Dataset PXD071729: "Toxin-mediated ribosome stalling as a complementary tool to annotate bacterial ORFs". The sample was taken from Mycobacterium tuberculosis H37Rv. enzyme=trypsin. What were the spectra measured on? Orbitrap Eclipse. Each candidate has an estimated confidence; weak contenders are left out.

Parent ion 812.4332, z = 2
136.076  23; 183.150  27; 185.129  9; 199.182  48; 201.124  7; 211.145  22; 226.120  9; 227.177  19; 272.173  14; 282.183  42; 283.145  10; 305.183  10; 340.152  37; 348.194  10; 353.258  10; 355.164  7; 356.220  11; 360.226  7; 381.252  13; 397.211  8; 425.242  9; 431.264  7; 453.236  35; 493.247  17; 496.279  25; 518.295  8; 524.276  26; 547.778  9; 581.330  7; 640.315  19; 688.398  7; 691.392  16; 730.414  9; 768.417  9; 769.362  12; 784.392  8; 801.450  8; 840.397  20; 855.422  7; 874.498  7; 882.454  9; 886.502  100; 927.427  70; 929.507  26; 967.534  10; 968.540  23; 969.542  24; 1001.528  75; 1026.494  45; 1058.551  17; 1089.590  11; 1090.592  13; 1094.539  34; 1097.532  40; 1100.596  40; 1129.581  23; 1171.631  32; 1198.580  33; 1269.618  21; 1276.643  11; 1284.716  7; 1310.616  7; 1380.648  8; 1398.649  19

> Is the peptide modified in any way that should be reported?
Yes: acetylation on the N-terminus.

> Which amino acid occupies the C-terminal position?
Lysine [K].

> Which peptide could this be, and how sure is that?
  (ac)-AEPLAVDPTGLSAAAAK, 0.99

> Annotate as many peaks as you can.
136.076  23 [unknown]; 183.150  27 [unknown]; 185.129  9 [unknown]; 199.182  48 [unknown]; 201.124  7 [y2-NH3]; 211.145  22 [unknown]; 226.120  9 [unknown]; 227.177  19 [unknown]; 272.173  14 [unknown]; 282.183  42 [int(PLA)]; 283.145  10 [unknown]; 305.183  10 [unknown]; 340.152  37 [b3]; 348.194  10 [unknown]; 353.258  10 [unknown]; 355.164  7 [unknown]; 356.220  11 [unknown]; 360.226  7 [y4]; 381.252  13 [int(PLAV)]; 397.211  8 [unknown]; 425.242  9 [a4]; 431.264  7 [y5]; 453.236  35 [b4]; 493.247  17 [unknown]; 496.279  25 [a5]; 518.295  8 [y6]; 524.276  26 [b5]; 547.778  9 [unknown]; 581.330  7 [unknown]; 640.315  19 [unknown]; 688.398  7 [y8]; 691.392  16 [y15^2]; 730.414  9 [unknown]; 768.417  9 [unknown]; 769.362  12 [unknown]; 784.392  8 [unknown]; 801.450  8 [unknown]; 840.397  20 [unknown]; 855.422  7 [unknown]; 874.498  7 [unknown]; 882.454  9 [unknown]; 886.502  100 [y10]; 927.427  70 [unknown]; 929.507  26 [unknown]; 967.534  10 [unknown]; 968.540  23 [unknown]; 969.542  24 [unknown]; 1001.528  75 [y11]; 1026.494  45 [unknown]; 1058.551  17 [unknown]; 1089.590  11 [unknown]; 1090.592  13 [unknown]; 1094.539  34 [unknown]; 1097.532  40 [unknown]; 1100.596  40 [y12]; 1129.581  23 [unknown]; 1171.631  32 [y13]; 1198.580  33 [unknown]; 1269.618  21 [unknown]; 1276.643  11 [unknown]; 1284.716  7 [y14]; 1310.616  7 [unknown]; 1380.648  8 [unknown]; 1398.649  19 [unknown]
Likely also present: LIEATAVSAEFGMTGK, 2+, precursor 812.92. Ions: b2 (227.177), y3 (305.183), b3 (356.220), y5 (493.247), y6 (640.315), y7 (769.362), y8 (840.397), y9 (927.427), y10 (1026.494), y11 (1097.532), y12 (1198.580), y13 (1269.618)